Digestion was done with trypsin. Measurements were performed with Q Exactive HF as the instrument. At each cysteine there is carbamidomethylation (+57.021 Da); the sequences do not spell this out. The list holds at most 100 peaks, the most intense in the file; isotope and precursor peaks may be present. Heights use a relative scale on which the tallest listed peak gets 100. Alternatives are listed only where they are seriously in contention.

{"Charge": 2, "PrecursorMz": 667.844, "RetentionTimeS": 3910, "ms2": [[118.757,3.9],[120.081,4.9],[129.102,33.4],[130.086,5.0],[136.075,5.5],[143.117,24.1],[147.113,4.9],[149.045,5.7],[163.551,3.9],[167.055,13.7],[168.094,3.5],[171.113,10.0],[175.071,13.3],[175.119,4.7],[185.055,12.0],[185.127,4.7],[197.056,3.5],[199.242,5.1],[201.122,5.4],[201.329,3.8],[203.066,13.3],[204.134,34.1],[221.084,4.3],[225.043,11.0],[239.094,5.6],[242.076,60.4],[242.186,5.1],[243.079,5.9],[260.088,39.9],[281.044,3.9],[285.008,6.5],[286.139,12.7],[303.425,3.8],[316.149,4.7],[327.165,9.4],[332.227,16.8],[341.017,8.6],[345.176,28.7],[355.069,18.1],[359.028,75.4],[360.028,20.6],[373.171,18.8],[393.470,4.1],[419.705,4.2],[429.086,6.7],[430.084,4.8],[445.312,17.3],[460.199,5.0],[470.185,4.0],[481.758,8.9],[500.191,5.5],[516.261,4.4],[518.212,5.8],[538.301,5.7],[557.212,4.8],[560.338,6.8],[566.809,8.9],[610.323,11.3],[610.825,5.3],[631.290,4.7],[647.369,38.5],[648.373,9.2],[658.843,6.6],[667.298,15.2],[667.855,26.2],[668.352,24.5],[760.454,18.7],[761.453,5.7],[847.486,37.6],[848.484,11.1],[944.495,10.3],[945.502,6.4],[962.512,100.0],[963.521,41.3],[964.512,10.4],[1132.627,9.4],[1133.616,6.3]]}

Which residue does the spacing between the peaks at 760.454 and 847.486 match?
Gap 87.032: serine (S), residue mass 87.032.

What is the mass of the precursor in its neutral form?
Take the m/z, subtract 1.00728, multiply what remains by 2, and you get 1333.673 Da.

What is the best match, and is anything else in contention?
- DSGIDSLSDLKGK 99%

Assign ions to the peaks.
962.51 [y9], 242.08 [b3-H2O], 963.52 [y9+i], 260.09 [b3], 647.37 [y6], 847.49 [y8], 204.13 [y2], 129.10 [y1-H2O], 345.18 [a4], 143.12 [int(GI-CO)], 373.17 [b4], 760.45 [y7], 445.31 [y4], 332.23 [y3], 175.07 [a2], 203.07 [b2], 286.14 [int(GID)], 185.06 [b2-H2O], 610.32 [y12²⁺], 848.48 [y8+i], 944.50 [y9-H2O], 171.11 [int(GI)], 1132.63 [y11], 648.37 [y6+i], 566.81 [y11²⁺], 481.76 [y9²⁺], 560.34 [y5], 658.84 [precursor-H2O²⁺], 945.50 [y9-H2O+i], 243.08 [b3-H2O+i], 761.45 [y7+i], 538.30 [y10²⁺], 201.12 [int(SL)], 610.83 [y12²⁺+i], 242.19 [int(LK)], 130.09 [y1-NH3], 147.11 [y1], 557.21 [b6-H2O], 316.15 [int(IDS)], 470.19 [b5-H2O]

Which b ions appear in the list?
b2, b3 and b4.